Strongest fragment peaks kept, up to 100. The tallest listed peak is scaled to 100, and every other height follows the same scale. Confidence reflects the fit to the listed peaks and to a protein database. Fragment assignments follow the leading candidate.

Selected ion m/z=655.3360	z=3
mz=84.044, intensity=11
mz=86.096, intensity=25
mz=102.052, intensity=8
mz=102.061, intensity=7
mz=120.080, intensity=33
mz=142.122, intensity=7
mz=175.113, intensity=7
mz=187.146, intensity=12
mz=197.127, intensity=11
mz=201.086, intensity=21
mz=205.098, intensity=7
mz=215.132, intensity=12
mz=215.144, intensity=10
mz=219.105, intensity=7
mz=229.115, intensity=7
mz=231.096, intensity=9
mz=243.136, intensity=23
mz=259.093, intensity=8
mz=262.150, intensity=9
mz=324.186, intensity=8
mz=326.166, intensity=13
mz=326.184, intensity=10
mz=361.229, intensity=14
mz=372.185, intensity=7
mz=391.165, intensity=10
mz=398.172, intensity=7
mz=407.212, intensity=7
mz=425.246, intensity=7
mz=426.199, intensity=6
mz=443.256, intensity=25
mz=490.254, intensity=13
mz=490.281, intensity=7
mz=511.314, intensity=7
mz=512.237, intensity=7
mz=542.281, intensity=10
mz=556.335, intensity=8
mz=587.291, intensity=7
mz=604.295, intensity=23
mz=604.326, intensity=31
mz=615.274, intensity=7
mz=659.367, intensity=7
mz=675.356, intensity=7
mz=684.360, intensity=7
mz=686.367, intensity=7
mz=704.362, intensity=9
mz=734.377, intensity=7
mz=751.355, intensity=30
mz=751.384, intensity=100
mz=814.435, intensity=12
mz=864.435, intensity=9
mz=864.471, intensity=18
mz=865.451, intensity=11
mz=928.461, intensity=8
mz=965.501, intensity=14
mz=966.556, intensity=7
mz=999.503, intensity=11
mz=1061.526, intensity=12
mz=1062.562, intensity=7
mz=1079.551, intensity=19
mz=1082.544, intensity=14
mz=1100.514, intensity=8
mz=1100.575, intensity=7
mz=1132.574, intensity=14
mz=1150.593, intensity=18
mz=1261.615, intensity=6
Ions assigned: [(84.044, "E-H2O immonium"), (86.096, "L/I immonium"), (120.080, "F immonium"), (187.146, "a2"), (197.127, "b2-H2O"), (201.086, "int EA"), (231.096, "int TE"), (243.136, "int LE"), (259.093, "int EE"), (262.150, "y2"), (326.166, "b3-H2O"), (391.165, "int FNE"), (425.246, "b4-H2O"), (443.256, "b4"), (490.254, "y4"), (556.335, "b5"), (604.295, "y5"), (751.384, "y6"), (814.435, "b7"), (864.471, "y7"), (965.501, "y8"), (999.503, "b9"), (1061.526, "y9-H2O"), (1079.551, "y9"), (1082.544, "b10-H2O"), (1132.574, "y10-H2O"), (1150.593, "y10"), (1261.615, "y11-H2O")]
Proposed peptide: LTEVLEEANTLFNEVSR [99%]
Mods: none; Molecular formula: C85H138N22O31; Precursor error: -1.9 ppm; Residues the ladder does not order: L1-V4, E14-V15, S16-R17

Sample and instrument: Sample source (organism): Homo sapiens. Sample details: material: induced pluripotent stem cells; strain: 32R1-P32. The protease here was trypsin. The mass spectrometer used for acquisition was TripleTOF 5600.